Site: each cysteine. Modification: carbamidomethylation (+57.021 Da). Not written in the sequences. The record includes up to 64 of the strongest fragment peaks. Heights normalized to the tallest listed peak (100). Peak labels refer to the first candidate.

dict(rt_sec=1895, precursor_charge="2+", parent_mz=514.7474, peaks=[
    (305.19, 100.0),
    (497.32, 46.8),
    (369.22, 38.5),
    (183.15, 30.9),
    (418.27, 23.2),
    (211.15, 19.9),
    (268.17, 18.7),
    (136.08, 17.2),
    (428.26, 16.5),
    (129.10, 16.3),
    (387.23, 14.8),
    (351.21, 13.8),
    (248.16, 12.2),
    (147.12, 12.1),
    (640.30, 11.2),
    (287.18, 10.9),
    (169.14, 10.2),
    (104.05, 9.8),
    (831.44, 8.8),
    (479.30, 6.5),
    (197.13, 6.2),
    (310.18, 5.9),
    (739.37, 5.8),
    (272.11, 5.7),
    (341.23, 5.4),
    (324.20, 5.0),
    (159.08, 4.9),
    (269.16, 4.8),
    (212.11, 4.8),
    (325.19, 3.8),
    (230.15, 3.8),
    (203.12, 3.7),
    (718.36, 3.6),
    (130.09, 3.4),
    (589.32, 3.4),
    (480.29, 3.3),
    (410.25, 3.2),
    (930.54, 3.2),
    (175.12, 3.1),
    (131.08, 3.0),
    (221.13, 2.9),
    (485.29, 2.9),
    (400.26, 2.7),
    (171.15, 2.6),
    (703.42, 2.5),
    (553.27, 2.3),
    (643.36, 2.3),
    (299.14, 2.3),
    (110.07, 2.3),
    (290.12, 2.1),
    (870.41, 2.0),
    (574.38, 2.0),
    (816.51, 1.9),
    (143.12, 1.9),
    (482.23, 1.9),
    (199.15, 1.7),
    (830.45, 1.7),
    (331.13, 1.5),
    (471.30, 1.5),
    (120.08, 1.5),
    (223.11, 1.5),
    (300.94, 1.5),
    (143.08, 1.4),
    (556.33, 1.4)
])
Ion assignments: {"147.12": "y1", "310.18": "y2", "482.23": "y4", "553.27": "y5", "640.30": "y6", "739.37": "y7", "870.41": "y8", "159.08": "b2", "290.12": "b3", "129.10": "y1-18", "130.09": "y1-17", "272.11": "b3-18", "131.08": "a2", "104.05": "Imm-M", "136.08": "Imm-Y"}
Possible peptides:
  ASMVSAGDYK	90%
Theoretical neutral mass: 1027.4644 Da; Cleavages seen: 7 of 9; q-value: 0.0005; Source protein: Large ribosomal subunit protein bL35 (rpmI, A0A2R7ZZ79); Protein positions: 47-56; Taxon: Carnobacterium divergens
Further peaks fit a co-eluting peptide: PNIESAIKR (2+, m/z 514.31): y1 175.12, b2 212.11, b3 325.19, y5 574.38, y6 703.42, y7 816.51

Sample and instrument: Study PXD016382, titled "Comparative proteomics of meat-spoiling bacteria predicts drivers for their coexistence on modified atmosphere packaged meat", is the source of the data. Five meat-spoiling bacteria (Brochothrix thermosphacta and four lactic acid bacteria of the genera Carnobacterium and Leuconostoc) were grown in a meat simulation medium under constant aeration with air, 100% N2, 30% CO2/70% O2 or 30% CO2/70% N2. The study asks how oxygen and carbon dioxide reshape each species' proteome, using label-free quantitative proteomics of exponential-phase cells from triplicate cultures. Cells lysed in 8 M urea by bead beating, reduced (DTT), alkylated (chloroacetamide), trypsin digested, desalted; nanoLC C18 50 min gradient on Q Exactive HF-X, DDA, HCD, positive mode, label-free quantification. Experimental condition: material: bacterial cells; medium: meat simulation medium; time: exponential growth phase. Cleaved with trypsin. The measurements used Q Exactive HF-X as the mass spectrometer and HCD for fragmentation.